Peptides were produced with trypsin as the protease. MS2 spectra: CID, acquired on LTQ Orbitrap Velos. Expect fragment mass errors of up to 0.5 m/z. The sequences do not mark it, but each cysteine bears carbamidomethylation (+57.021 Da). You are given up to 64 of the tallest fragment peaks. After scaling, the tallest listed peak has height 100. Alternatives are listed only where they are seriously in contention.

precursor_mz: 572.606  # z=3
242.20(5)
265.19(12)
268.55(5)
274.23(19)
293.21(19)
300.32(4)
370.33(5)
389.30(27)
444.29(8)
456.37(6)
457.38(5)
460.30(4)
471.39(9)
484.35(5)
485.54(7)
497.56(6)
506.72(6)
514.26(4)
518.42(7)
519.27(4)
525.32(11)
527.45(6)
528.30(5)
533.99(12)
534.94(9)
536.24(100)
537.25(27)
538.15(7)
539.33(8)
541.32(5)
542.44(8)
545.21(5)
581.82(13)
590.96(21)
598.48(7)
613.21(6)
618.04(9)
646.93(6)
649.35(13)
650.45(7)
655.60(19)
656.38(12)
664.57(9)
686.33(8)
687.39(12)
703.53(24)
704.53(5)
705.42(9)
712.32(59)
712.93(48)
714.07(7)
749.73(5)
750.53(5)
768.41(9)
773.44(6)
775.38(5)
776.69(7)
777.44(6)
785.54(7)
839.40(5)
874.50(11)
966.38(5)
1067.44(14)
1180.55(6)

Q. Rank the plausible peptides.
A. YEIDKDSDTLFVDR (prob. 99%)

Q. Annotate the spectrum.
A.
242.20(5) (?)
265.19(12) (a2)
268.55(5) (?)
274.23(19) (?)
293.21(19) (b2)
300.32(4) (?)
370.33(5) (?)
389.30(27) (y3)
444.29(8) (?)
456.37(6) (?)
457.38(5) (?)
460.30(4) (?)
471.39(9) (?)
484.35(5) (?)
485.54(7) (?)
497.56(6) (?)
506.72(6) (?)
514.26(4) (?)
518.42(7) (?)
519.27(4) (?)
525.32(11) (b9-H2O^2+ or y9-H2O^2+)
527.45(6) (?)
528.30(5) (?)
533.99(12) (b9^2+ or y9^2+)
534.94(9) (?)
536.24(100) (y4)
537.25(27) (y4 isotope)
538.15(7) (?)
539.33(8) (?)
541.32(5) (?)
542.44(8) (?)
545.21(5) (?)
581.82(13) (b10-H2O^2+)
590.96(21) (b10^2+)
598.48(7) (y10^2+)
613.21(6) (?)
618.04(9) (?)
646.93(6) (?)
649.35(13) (y5 or b5)
650.45(7) (?)
655.60(19) (?)
656.38(12) (?)
664.57(9) (b11^2+)
686.33(8) (?)
687.39(12) (?)
703.53(24) (y12-H2O^2+)
704.53(5) (?)
705.42(9) (?)
712.32(59) (y12^2+)
712.93(48) (?)
714.07(7) (?)
749.73(5) (?)
750.53(5) (y6)
768.41(9) (?)
773.44(6) (?)
775.38(5) (?)
776.69(7) (?)
777.44(6) (?)
785.54(7) (?)
839.40(5) (?)
874.50(11) (?)
966.38(5) (b8)
1067.44(14) (b9 or y9)
1180.55(6) (b10)

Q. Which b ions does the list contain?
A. b2, b8, b10 and b11.

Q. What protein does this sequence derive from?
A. Inorganic pyrophosphatase (ppa, Q88QF6), residues 31 to 44.